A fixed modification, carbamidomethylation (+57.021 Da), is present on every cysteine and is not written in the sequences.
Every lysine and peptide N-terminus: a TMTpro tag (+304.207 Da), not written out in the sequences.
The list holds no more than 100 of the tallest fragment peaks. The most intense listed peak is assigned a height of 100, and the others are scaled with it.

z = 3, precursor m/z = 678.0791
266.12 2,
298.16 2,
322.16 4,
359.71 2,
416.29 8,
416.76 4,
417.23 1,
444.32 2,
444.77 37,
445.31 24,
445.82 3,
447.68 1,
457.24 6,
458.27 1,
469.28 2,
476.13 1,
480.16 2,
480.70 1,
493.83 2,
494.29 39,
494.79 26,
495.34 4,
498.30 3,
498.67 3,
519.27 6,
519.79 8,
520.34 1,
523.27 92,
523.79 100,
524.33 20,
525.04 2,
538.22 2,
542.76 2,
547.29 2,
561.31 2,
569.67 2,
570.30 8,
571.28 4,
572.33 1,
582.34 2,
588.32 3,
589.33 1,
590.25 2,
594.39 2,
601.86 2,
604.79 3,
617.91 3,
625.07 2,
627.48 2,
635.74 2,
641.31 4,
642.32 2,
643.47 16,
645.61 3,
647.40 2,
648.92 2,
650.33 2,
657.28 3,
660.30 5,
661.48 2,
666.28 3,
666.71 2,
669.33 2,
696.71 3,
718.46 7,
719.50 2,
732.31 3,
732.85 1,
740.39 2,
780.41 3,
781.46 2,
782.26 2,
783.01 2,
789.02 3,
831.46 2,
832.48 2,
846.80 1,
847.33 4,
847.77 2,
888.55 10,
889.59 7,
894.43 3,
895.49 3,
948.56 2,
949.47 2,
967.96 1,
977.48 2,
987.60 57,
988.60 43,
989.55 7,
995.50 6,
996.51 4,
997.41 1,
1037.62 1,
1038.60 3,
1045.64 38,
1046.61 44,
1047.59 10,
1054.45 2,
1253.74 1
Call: TALAGIGVPPAPILPGQR
Confidence in the match: high, 99%
Modifications: only the fixed ones
Chemical formula: C87[13C]7H159N23[15N]2O24
Monoisotopic mass: 2031.2165 Da
Precursor error: -0.5 ppm
Backbone bonds with an ion: 7 of 17
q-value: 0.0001
From protein: 4'-phosphopantetheinyl transferase entD (KY5_0438, A0A291Q1T9)
Location: 62-79
Species: Streptomyces formicae
Residues the ladder does not order: T1-G5, I6-G7, P10-A11, P12-I13, P15-R18
What each peak is:
b7++: 444.77
y4: 457.24
y4 M+1: 458.27
b8++: 494.29
y10++: 523.79
y5: 570.30
b4-H2O: 643.47
b5: 718.46
b5 M+1: 719.50
y7: 780.41
b7: 888.55
b7 M+1: 889.59
y9: 948.56
b8: 987.60
b8 M+1: 988.60
y10: 1045.64

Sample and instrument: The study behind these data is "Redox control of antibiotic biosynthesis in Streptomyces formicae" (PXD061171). Biological source: Streptomyces formicae. Sample details: material: whole-cell biomass; medium: SFM agar; time: 5 days growth. Digest: trypsin. Instrument: Orbitrap Eclipse, CID. Fragment tolerance: 0.5 m/z.